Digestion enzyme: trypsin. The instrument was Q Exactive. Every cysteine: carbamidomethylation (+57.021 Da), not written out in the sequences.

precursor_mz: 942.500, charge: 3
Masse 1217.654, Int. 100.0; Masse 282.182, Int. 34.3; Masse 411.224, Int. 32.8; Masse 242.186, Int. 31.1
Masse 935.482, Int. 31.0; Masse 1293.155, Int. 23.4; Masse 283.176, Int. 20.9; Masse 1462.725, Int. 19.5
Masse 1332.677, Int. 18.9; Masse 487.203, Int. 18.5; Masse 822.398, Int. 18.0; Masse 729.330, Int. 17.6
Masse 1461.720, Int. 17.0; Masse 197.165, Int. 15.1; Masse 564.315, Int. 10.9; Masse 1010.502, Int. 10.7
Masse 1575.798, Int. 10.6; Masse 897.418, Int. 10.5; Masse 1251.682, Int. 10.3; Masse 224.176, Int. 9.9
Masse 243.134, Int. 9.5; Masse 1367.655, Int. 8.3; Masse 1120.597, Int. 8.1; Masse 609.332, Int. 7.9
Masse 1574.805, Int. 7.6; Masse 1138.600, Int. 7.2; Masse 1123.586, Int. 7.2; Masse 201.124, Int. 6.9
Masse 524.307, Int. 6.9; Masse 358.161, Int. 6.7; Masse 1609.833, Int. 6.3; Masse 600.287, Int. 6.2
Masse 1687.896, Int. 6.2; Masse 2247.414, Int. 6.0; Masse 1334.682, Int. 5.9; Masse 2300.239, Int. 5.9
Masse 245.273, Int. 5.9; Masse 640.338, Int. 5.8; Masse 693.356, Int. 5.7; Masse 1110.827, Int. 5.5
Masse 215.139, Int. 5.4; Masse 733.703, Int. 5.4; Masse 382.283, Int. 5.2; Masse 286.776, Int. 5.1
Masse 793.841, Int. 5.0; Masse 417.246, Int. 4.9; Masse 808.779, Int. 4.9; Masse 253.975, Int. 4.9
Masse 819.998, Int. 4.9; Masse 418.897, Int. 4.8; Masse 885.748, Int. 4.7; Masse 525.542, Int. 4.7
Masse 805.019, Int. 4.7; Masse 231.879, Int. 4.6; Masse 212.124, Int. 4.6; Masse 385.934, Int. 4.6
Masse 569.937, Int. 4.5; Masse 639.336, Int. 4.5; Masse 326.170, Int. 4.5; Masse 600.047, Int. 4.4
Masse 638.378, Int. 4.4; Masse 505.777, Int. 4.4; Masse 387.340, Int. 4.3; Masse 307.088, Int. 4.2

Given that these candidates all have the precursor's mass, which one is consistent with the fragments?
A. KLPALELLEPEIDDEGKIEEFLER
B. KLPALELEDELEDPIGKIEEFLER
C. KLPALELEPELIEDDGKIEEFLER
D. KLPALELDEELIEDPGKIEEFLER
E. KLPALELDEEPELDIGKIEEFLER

It's D: KLPALELDEELIEDPGKIEEFLER. Count the b and y ions that match: 7 for A, 11 for B, 7 for C, 15 for D and 9 for E.

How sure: 0.99
Labelled peaks:
y3 417.246
y4 564.315
y5 693.356
y6 822.398
y7 935.482
y9 1120.597
y10 1217.654
y10²⁺ 609.332
y11 1332.677
y12 1461.720
y13 1574.805
y14 1687.896
b2 242.186
b10 1138.600
b11 1251.682
b2-H2O 224.176
internal LE-CO 215.139
internal LE 243.134
internal LPA 282.182
internal PGK 283.176
internal ELD 358.161
internal PALE 411.224
internal ELDE 487.203
internal PALEL 524.307
internal PALELD 639.336
y12 13C 1462.725
y13 13C 1575.798